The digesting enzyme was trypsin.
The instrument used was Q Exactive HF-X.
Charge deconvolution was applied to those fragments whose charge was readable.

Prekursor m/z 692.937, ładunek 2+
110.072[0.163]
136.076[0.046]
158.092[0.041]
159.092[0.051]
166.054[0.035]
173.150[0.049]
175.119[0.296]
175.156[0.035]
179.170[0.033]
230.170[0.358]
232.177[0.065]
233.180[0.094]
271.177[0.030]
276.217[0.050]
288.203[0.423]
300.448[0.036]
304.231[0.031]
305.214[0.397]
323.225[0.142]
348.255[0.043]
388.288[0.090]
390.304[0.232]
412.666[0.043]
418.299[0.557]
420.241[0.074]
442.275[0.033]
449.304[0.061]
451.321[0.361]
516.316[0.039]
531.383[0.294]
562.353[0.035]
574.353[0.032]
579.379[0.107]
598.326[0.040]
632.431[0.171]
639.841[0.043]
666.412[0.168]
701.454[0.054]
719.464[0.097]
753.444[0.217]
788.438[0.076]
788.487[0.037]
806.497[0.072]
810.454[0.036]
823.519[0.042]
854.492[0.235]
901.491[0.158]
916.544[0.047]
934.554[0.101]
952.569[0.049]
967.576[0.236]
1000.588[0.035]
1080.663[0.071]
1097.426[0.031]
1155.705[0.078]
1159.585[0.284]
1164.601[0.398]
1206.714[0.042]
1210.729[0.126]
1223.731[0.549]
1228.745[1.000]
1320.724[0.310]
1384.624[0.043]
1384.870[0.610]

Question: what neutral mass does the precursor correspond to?
1383.859 Da, the result of (m/z minus 1.00728) times 2.

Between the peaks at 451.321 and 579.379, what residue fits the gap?
The interval measures 128.058 and matches glutamine (Q), residue mass 128.059.

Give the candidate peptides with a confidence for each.
(tmtpro)-LLTSSQK(tmtpro) [99%]

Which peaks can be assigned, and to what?
305.214 (tag ion) | 390.304 (a1) | 418.299 (b1) | 451.321 (y1) | 531.383 (b2) | 562.353 (y2-NH3) | 579.379 (y2) | 632.431 (b3) | 666.412 (y3) | 701.454 (b4-H2O) | 719.464 (b4) | 753.444 (y4) | 788.487 (b5-H2O) | 806.497 (b5) | 854.492 (y5) | 916.544 (b6-H2O) | 934.554 (b6) | 967.576 (y6) | 1384.870 (precursor)